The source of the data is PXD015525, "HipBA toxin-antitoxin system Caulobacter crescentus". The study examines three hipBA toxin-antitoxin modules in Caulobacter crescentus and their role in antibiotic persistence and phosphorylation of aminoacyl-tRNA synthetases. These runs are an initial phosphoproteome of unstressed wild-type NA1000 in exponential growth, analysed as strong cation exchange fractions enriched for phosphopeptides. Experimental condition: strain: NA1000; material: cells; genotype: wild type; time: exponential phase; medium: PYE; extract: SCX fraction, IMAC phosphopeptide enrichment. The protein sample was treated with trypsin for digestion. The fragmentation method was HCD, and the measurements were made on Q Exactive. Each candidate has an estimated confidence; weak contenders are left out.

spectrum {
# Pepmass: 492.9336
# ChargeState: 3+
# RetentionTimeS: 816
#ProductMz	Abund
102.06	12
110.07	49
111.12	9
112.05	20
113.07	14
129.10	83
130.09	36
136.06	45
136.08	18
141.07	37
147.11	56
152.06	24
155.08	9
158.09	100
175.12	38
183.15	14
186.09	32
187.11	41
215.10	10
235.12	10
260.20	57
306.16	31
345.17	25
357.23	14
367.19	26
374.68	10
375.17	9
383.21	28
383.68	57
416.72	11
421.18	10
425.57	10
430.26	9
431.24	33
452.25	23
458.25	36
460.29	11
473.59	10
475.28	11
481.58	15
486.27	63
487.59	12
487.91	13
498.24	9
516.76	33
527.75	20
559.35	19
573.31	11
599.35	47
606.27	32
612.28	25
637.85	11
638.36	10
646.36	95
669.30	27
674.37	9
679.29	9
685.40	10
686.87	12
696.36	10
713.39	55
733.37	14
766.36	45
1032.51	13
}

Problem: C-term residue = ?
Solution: Lysine (K)

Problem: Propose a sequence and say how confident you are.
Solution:
- NAPIRNHDVAELK | 99%

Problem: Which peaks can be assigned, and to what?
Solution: immonium E 102.06, immonium H 110.07, y1-18 129.10, y1-17 130.09, y1 147.11, a2 158.09, b2 186.09, y2 260.20, y11(3+) 431.24, y5 559.35, y11-17(2+) 637.85, y11(2+) 646.36, y6 674.37, int(PIRNHD) 733.37
Likely interfering peptide: RSLELNPGNDHAR, 3+, precursor 493.59. Ions: y1 175.12, b3 357.23, y3 383.21, b4 486.27, y4 498.24, b5 599.35, y5 612.28, y6 669.30, b6 713.39, y7 766.36